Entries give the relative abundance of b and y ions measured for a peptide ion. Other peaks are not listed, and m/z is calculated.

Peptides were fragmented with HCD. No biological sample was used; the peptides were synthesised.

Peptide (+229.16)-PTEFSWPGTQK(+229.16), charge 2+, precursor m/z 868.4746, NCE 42
327.223=6 "b1"
376.276=73 "y1"
428.271=38 "b2"
504.334=26 "y2"
557.313=100 "b3"
605.382=13 "y3"
662.403=13 "y4"
704.382=47 "b4"
759.456=89 "y5"
791.414=44 "b5"
945.536=6 "y6"
977.493=6 "b6"
1032.568=3 "y7"

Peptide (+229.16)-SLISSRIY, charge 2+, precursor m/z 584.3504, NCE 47
182.081=11 "y1"
317.202=59 "b1"
430.286=100 "b2"
437.271=20 "b6^2+"
451.266=8 "y3"
543.370=65 "b3"
625.330=10 "y5"
630.402=37 "b4"
717.434=17 "b5"
738.414=11 "y6"
851.499=10 "y7"

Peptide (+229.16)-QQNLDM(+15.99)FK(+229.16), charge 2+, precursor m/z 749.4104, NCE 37
358.229=78 "b1"
376.276=45 "y1"
486.287=40 "b2"
523.344=31 "y2"
600.330=46 "b3"
670.380=14 "y3"
713.414=28 "b4"
785.406=4 "y4"
828.441=100 "b5"
898.491=2 "y5"
975.477=3 "b6"
1012.534=3 "y6"
1122.545=5 "b7"
1140.592=3 "y7"

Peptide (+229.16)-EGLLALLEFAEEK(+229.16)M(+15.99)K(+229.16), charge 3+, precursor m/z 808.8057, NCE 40
359.213=29 "b1"
376.276=24 "y1"
416.234=30 "b2"
440.788=2 "y3^2+"
505.309=3 "y4^2+"
523.311=3 "y2"
529.318=66 "b3"
569.831=1 "y5^2+"
642.402=68 "b4"
678.883=1 "y7^2+"
713.440=100 "b5"
799.947=1 "y9^2+"
826.524=70 "b6"
880.569=1 "y3"
939.608=27 "b7"
951.553=8 "b13^2+"
1009.612=1 "y4"
1025.071=1 "b14^2+"
1068.650=32 "b8"
1138.654=4 "y5"
1209.691=1 "y6"
1215.719=9 "b9"
1286.756=6 "b10"
1415.798=6 "b11"
1544.841=5 "b12"

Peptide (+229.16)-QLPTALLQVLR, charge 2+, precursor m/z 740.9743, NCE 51
175.119=45 "y1"
288.203=7 "y2"
358.229=100 "b1"
387.271=5 "y3"
471.313=45 "b2"
515.330=3 "y4"
568.366=2 "b3"
628.414=3 "y5"
669.413=18 "b4"
740.450=31 "b5"
812.535=3 "y7"
853.534=10 "b6"
913.583=2 "y8"
966.619=2 "b7"
1010.636=5 "y9"
1123.720=1 "y10"

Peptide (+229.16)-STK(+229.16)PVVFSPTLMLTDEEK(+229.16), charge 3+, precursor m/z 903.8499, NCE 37
317.202=11 "b1"
376.276=100 "y1"
388.258=16 "b3^2+"
418.250=5 "b2"
436.784=4 "b4^2+"
486.318=47 "b5^2+"
505.318=24 "y2"
535.852=64 "b6^2+"
609.387=61 "b7^2+"
634.361=36 "y3"
652.903=74 "b8^2+"
701.429=7 "b9^2+"
749.388=32 "y4"
751.953=67 "b10^2+"
775.508=20 "b3"
808.495=27 "b11^2+"
850.436=56 "y5"
874.015=12 "b12^2+"
930.557=4 "b13^2+"
963.520=33 "y6"
971.629=13 "b5"
1070.697=13 "b6"
1094.560=27 "y7"
1207.644=8 "y8"
1217.766=13 "b7"
1304.798=12 "b8"
1308.692=8 "y9"
1405.745=17 "y10"
1492.777=5 "y11"

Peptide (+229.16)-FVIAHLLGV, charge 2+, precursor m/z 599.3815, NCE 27
288.192=3 "y3"
399.247=81 "b5^2+"
401.276=3 "y4"
455.789=100 "b6^2+"
512.331=59 "b7^2+"
538.335=2 "y5"
540.842=29 "b8^2+"
589.391=2 "b3"
660.428=13 "b4"
797.487=8 "b5"
910.571=3 "b6"

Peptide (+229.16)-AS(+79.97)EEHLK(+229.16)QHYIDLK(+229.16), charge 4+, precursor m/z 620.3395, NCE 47
301.207=29 "b1"
376.276=89 "y1"
432.179=9 "b5^2+"
445.235=2 "b7^3+"
468.206=2 "b2"
487.922=1 "b8^3+"
489.360=100 "y2"
509.300=2 "y6^2+"
597.248=2 "b3"
604.387=56 "y3"
667.349=3 "b7^2+"
717.471=29 "y4"
726.291=9 "b4"
731.379=2 "b8^2+"
751.958=2 "y8^2+"
880.534=12 "y5"
1017.593=4 "y6"

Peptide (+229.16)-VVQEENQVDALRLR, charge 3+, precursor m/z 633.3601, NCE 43
175.119=63 "y1"
222.656=2 "y3^2+"
279.198=6 "y4^2+"
288.203=24 "y2"
314.716=88 "y5^2+"
329.239=87 "b1"
372.230=5 "y6^2+"
421.764=4 "y7^2+"
428.307=100 "b2"
444.304=3 "y3"
485.793=5 "y8^2+"
542.815=10 "y9^2+"
556.366=71 "b3"
607.336=5 "y10^2+"
628.425=24 "y5"
671.857=2 "y11^2+"
685.408=56 "b4"
735.887=3 "y12^2+"
743.452=11 "y6"
785.421=7 "y13^2+"
805.939=2 "b12^2+"
814.451=28 "b5"
842.521=6 "y7"
862.481=2 "b13^2+"
928.494=12 "b6"
1056.552=4 "b7"
1084.622=2 "y9"
1270.648=2 "b9"

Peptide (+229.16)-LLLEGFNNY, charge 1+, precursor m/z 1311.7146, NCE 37
343.254=89 "b1"
456.338=100 "b2"
569.422=46 "b3"
698.465=36 "b4"
755.486=23 "b5"
902.555=5 "b6"
1016.598=5 "b7"
1130.641=2 "b8"

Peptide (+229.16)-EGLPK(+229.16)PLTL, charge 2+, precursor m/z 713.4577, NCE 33
233.150=5 "y2"
359.213=35 "b1"
416.234=24 "b2"
443.286=13 "y4"
449.302=3 "y6^2+"
492.318=100 "b5^2+"
529.318=83 "b3"
540.845=6 "b6^2+"
597.387=76 "b7^2+"
647.910=64 "b8^2+"
800.544=3 "y5"
897.597=44 "y6"
983.629=7 "b5"
1010.681=3 "y7"
1067.703=12 "y8"